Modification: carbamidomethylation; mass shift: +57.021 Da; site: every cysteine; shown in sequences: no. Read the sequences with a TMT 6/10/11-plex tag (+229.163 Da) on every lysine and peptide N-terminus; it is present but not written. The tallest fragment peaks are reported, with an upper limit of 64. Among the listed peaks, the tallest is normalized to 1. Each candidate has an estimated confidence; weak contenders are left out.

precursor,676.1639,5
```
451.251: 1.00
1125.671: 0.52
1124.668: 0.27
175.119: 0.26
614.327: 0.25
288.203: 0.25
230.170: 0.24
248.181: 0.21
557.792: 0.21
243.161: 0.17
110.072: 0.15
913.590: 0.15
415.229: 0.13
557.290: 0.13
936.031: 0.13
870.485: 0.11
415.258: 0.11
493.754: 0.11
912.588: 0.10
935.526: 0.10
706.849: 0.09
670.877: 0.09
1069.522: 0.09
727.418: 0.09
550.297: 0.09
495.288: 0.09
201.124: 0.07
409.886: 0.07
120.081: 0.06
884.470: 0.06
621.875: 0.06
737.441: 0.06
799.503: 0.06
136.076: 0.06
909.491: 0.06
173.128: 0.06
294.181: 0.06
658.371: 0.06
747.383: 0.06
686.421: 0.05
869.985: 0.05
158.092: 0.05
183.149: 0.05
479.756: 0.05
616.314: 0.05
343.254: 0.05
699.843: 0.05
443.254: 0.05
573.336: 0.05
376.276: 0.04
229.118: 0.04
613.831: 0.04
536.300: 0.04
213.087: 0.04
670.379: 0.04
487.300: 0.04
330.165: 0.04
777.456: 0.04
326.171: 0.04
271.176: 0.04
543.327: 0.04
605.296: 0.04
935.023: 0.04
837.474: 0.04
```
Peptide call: GAHPQEHLQPLTVEVLSEICGDHLAQIR (prob. 90%)
Modifications: only the fixed ones
Formula: C144[13C]4H239N42[15N]O45S
Intensity explained: 29%
Bond coverage: 11 of 27
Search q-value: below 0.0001
Measured neutral mass: 3375.783 Da
Order not shown by the fragments: G1-H3, P4-H7, P10-L16, S17-I19, G21-D22, H23-L24, A25-Q26
Ion assignments:
| m/z | ion |
|---|---|
| 175.119 | y1 |
| 614.327 | b9++ |
| 288.203 | y2 |
| 230.170 | whole tag |
| 110.072 | imm. H |
| 493.754 | b7++ |
| 1069.522 | y9 |
| 550.297 | b8++ |
| 495.288 | b3 |
| 409.886 | b9+++ |
| 737.441 | y6 |
| 909.491 | y8 |
| 747.383 | y13-H2O++ |
| 158.092 | y1-NH3 |
| 699.843 | y12++ |
| 443.254 | int(LTVE) |
| 487.300 | y4 |
| 330.165 | int(TVE) |
| 271.176 | y2-NH3 |
Apparently also in the isolation window: ASLREDPDIILVGELR, 3+, precursor 675.72. Ions: y5 573.336, y6 686.421, y7 799.503, y8 912.588, y10 1124.668

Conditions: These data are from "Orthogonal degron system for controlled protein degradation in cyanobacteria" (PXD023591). Organism(s): Synechococcus elongatus PCC 7942 = FACHB-805. Experimental condition: strain: PCC 7942; method: TMT labelling, nanoLC-MS/MS Q Exactive HF-X, HCD DDA; mixed conditions: uninduced, 2 h induced, 4 h induced degron system (3 replicates each). Proteolysis was carried out with trypsin.